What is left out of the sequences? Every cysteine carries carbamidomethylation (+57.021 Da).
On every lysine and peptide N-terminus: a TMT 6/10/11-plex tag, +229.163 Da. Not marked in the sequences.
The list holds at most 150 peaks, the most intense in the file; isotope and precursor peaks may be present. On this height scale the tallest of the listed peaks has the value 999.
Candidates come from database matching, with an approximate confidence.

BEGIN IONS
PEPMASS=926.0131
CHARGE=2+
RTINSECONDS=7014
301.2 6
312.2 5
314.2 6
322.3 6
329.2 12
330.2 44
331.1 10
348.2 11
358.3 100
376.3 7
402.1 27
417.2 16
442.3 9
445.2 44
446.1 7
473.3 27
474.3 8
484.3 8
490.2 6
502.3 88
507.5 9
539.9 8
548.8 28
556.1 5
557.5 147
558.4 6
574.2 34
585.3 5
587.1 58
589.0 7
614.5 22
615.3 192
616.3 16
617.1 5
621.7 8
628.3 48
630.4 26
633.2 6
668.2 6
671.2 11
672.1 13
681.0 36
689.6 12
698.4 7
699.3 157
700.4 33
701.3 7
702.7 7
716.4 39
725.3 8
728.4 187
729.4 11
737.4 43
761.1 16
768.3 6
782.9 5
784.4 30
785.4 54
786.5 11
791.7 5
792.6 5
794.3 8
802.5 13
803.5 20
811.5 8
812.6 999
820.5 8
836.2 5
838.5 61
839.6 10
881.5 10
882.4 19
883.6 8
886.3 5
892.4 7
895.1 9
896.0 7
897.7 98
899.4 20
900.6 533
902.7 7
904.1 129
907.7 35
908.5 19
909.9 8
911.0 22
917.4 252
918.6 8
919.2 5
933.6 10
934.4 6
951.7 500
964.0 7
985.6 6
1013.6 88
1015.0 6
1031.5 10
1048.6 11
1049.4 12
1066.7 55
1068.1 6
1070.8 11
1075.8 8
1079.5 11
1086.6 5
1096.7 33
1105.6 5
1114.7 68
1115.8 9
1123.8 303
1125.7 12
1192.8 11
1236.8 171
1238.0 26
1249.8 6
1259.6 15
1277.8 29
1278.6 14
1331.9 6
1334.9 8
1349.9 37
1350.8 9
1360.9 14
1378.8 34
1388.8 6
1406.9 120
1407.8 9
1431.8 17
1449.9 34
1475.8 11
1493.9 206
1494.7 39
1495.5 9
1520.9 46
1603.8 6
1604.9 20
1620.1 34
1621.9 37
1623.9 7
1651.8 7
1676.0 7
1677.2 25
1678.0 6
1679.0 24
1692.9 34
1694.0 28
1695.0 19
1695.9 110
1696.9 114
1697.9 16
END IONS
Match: QSGLLGDLTYTAAVGR
Probability correct: 99%
Error: +0.9 ppm; Intensity explained: 56%
Peak annotations: 330.2 a1, 358.3 b1, 445.2 b2, 446.1 b2 iso1, 473.3 y5, 502.3 b3, 557.5 y6-NH3, 558.4 y6-NH3 iso1, 574.2 y6, 615.3 b4, 616.3 b4 iso1, 728.4 b5, 729.4 b5 iso1, 737.4 y7, 785.4 b6, 786.5 b6 iso1, 838.5 y8, 839.6 y8 iso1, 900.6 b7, 917.4 parent-H2O^2, 951.7 y9, 1013.6 b8, 1066.7 y10, 1096.7 b9-H2O, 1114.7 b9, 1115.8 b9 iso1, 1123.8 y11, 1236.8 y12, 1238.0 y12 iso1, 1277.8 b10, 1349.9 y13, 1350.8 y13 iso1, 1378.8 b11, 1406.9 y14, 1407.8 y14 iso1, 1449.9 b12, 1493.9 y15, 1494.7 y15 iso1, 1520.9 b13, 1620.1 b14, 1677.2 b15

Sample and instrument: Sample origin: Paratrimastix pyriformis. Experimental condition: material: cells; tmt channels: differential centrifugation subcellular fractions (LOPIT). The protease here was trypsin. MS instrument: Orbitrap Fusion | fragmentation: CID. Fragment masses are of low resolution, good to about 0.5 m/z.